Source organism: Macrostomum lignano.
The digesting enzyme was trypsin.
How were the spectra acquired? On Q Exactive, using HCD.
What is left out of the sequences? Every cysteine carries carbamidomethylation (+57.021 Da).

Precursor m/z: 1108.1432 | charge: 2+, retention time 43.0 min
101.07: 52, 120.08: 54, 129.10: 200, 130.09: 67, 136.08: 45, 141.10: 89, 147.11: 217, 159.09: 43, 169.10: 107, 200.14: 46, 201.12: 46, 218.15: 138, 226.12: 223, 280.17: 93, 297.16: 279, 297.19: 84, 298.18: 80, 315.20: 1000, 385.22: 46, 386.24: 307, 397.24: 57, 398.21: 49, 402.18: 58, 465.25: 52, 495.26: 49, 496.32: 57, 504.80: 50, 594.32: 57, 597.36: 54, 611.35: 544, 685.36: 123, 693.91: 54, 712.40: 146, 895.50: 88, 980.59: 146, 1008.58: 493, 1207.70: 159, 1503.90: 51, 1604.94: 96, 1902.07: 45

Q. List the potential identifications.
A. LRDSVNPLLPVTVVTPQAPAK - 99%

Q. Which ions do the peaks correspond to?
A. 147.11 is y1, 218.15 is y2, 315.20 is y3, 386.24 is y4, 611.35 is y6, 712.40 is y7, 1207.70 is y12, 385.22 is b3, 685.36 is b6, 895.50 is b8, 1008.58 is b9, 1503.90 is b14, 1604.94 is b15, 129.10 is y1-H2O, 130.09 is y1-NH3, 200.14 is y2-H2O, 201.12 is y2-NH3, 297.19 is y3-H2O, 298.18 is y3-NH3, 594.32 is y6-NH3, 693.91 is b13-H2O^2, 980.59 is a9, 141.10 is int AP-CO, 169.10 is int AP, 226.12 is int PQ, 297.16 is int PQA, 397.24 is int PVTV, 398.21 is int SVNP, 465.25 is int PQAPA, 496.32 is int PVTVV, 597.36 is int PVTVVT, 101.07 is Imm-Q

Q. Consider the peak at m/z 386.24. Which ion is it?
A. The signal at m/z 386.24 corresponds to y4, namely the last 4 residues (APAK), charge 1+.

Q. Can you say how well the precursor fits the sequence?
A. -0.8 ppm, based on a calculated m/z of 1108.1441.

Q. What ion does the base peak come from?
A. It is y3 at m/z 315.20: the last 3 residues (PAK), charge 1+.

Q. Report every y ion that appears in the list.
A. y1, y2, y3, y4, y6, y7 and y12.